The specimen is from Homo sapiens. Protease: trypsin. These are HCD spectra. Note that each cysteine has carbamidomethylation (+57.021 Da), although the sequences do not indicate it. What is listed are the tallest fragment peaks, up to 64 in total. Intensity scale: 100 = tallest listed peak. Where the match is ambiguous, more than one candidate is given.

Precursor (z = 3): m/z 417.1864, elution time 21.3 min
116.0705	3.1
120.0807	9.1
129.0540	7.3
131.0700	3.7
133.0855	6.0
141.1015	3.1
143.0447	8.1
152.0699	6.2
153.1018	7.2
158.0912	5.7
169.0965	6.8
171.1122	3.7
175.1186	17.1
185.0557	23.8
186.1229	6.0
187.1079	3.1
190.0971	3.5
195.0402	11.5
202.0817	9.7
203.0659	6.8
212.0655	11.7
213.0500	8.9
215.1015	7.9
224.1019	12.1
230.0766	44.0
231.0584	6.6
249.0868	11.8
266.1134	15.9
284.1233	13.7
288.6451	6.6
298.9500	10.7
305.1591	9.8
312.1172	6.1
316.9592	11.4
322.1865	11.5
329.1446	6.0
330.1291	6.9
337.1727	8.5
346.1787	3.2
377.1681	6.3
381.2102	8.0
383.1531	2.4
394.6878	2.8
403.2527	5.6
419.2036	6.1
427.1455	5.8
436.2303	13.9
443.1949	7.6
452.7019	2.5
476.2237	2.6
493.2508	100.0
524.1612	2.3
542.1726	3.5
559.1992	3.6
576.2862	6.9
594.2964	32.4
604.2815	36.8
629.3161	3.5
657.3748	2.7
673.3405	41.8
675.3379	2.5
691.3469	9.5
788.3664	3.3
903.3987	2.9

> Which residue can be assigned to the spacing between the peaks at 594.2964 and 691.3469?
The interval measures 97.0505 and matches proline (P), residue mass 97.0528.

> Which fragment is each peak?
| m/z | ion |
|---|---|
| 175.12 | y1 |
| 322.19 | y2 |
| 436.23 | y3 |
| 493.25 | y4 |
| 594.30 | y5 |
| 691.35 | y6 |
| 346.18 | y6 2+ |
| 230.08 | b2 |
| 329.14 | b3 |
| 559.20 | b5 |
| 158.09 | y1-NH3 |
| 305.16 | y2-NH3 |
| 419.20 | y3-NH3 |
| 476.22 | y4-NH3 |
| 576.29 | y5-H2O |
| 288.65 | y5-H2O 2+ |
| 673.34 | y6-H2O |
| 337.17 | y6-H2O 2+ |
| 788.37 | y7-H2O |
| 394.69 | y7-H2O 2+ |
| 903.40 | y8-H2O |
| 212.07 | b2-H2O |
| 213.05 | b2-NH3 |
| 312.12 | b3-NH3 |
| 427.15 | b4-NH3 |
| 542.17 | b5-NH3 |
| 202.08 | a2 |
| 187.11 | internal VD-CO |
| 203.07 | internal DD-CO |
| 215.10 | internal VD |
| 231.06 | internal DD |
| 330.13 | internal VDD |
| 120.08 | F immonium |

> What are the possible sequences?
- DNVDDPTGNFR - 0.99

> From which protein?
Vesicular integral-membrane protein VIP36 (LMAN2, Q12907), residues 304 to 314.

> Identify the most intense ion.
The identity of the m/z 493.2508 peak is y4: the last 4 residues (GNFR), charge 1+.

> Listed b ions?
b2, b3 and b5.

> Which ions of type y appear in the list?
y1, y2, y3, y4, y5 and y6.